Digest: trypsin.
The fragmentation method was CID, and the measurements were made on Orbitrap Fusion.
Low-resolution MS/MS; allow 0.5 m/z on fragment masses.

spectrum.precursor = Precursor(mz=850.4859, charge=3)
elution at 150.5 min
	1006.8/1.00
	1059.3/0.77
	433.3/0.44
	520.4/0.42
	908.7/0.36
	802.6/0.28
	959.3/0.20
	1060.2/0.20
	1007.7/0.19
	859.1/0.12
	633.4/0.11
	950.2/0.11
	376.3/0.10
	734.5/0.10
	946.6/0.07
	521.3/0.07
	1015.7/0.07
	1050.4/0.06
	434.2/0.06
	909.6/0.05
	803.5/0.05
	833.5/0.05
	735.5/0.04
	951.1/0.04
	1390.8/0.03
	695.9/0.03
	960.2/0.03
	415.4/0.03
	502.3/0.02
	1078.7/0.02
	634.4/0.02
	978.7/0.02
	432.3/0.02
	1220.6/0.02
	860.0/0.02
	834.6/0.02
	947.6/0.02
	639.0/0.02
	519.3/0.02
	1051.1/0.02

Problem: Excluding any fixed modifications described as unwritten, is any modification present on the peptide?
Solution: Yes, record a TMT 6/10/11-plex tag on the N-terminus and a TMT 6/10/11-plex tag on K19.

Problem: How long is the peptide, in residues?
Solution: Residue count: 19.

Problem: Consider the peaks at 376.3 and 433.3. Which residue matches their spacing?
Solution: That is a gap of 57.0, so it matches glycine (G) (residue mass 57.0).

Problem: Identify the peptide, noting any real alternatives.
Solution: [+229.1629]-FQQMDVLEGLNVLVTISGK[+229.1629]
Confidence in the match: 99%

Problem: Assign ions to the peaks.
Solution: 1006.8 = b16-H2O^2; 1059.3 = b17^2; 433.3 = y2; 520.4 = y3; 908.7 = b14^2; 802.6 = b12^2; 959.3 = y16^2 or b15^2; 859.1 = b13^2; 633.4 = y4; 950.2 = b15-H2O^2 or y16-H2O^2; 376.3 = y1; 734.5 = y5; 946.6 = y7; 521.3 = y3 13C; 1015.7 = b16^2; 434.2 = y2 13C; 833.5 = y6; 735.5 = y5 13C; 1390.8 = b10; 695.9 = b10^2; 502.3 = y3-H2O; 634.4 = y4 13C; 978.7 = b6; 1220.6 = b8; 834.6 = y6 13C; 947.6 = y7 13C

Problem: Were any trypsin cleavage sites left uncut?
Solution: None were missed.

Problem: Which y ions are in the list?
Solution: y1, y2, y3, y4, y5, y6 and y7.

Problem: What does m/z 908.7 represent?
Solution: Ion b14^2 is the peak at m/z 908.7: the first 14 residues (FQQMDVLEGLNVLV), charge 2+.